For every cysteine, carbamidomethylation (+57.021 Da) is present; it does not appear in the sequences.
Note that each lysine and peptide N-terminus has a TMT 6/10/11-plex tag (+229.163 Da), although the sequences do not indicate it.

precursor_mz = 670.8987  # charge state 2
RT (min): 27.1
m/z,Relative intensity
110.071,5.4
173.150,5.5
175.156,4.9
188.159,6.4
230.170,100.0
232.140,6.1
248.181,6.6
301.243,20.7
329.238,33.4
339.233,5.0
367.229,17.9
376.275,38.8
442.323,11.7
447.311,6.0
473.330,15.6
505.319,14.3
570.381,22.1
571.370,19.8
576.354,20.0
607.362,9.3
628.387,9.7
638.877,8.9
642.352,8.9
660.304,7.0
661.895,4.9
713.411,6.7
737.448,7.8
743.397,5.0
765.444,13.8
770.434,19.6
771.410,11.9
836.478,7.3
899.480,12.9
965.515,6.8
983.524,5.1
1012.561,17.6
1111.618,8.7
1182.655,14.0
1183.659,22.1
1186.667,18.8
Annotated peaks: 376.275 = y1, 505.319 = y2, 576.354 = y3, 713.411 = y4, 770.434 = y5, 899.480 = y6, 1012.561 = y7, 329.238 = b1, 442.323 = b2, 571.370 = b3, 628.387 = b4, 765.444 = b5, 836.478 = b6, 965.515 = b7, 301.243 = a1, 737.448 = a5, 661.895 = prec-H2O^2, 110.071 = immonium H, 230.170 = whole tag
Proposed peptide: VLEGHAEK
Match probability: 99%
Could also be: nothing close
Chemical formula: C54[13C]8H103N13[15N]2O17 | Monoisotopic mass: 1339.7865 Da | Protein match: Lupus La protein homolog (Ssb, P32067) | Protein's organism: Mus musculus | Residues whose order the peaks leave open: none

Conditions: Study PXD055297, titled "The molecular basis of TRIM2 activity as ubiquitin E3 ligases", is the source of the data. The study's record names Homo sapiens and Mus musculus. Sample details: method: TMT isobaric labelling, high pH reversed-phase fractionation, nanoLC-MS/MS DDA; fraction: fraction 11. The protein sample was treated with trypsin for digestion. These are HCD spectra.